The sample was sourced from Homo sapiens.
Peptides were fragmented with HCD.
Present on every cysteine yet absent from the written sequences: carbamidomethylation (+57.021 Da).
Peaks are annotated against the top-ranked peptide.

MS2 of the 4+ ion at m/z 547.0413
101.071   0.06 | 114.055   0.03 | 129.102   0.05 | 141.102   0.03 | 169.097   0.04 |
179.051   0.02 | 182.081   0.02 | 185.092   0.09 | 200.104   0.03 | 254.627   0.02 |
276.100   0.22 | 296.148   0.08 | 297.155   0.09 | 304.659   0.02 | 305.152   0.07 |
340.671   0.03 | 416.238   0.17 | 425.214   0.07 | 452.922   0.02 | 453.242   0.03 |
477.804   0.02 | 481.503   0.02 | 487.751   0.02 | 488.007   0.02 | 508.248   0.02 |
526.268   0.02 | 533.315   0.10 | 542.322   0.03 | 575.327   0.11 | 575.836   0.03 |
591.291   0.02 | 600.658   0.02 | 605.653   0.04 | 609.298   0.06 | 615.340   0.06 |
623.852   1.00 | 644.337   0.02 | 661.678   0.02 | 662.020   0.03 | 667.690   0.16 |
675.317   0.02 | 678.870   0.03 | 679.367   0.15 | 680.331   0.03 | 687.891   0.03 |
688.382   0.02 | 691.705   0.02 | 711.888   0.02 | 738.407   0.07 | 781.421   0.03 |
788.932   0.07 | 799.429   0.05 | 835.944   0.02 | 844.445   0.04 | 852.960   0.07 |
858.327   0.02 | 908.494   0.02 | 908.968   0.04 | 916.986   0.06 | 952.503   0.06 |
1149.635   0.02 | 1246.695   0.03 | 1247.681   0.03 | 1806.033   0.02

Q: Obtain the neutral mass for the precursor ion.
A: Result 2184.136 Da; calc: (m/z − 1.00728) × 4.

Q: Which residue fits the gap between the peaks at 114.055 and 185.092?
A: Taking the difference yields 71.037, in agreement with alanine (A), residue mass 71.037.

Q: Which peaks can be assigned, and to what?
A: 182.081 is y1 +Y; 575.327 is y11^2; 1246.695 is y12 +P; 623.852 is y12^2; 416.238 is y12^3; 738.407 is y14^2 +TQ; 788.932 is y15^2 +T; 852.960 is y16^2 +Q; 916.986 is y17^2 +Q; 952.503 is y18^2 +A; 667.690 is y19^3 +P; 114.055 is b1 +[+42.0106]-A; 185.092 is b2 +A; 609.298 is b6; 615.340 is y12-NH3^2; 679.367 is y13-NH3^2; 844.445 is y16-NH3^2; 591.291 is b6-H2O; 141.102 is int AP-CO; 169.097 is int AP; 200.104 is int AQ; 297.155 is int PAQ; 425.214 is int PAQQ; 101.071 is immonium Q

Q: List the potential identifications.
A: [+42.0106]-AAPAQQTTQPGGGKRKGKAQY - 99%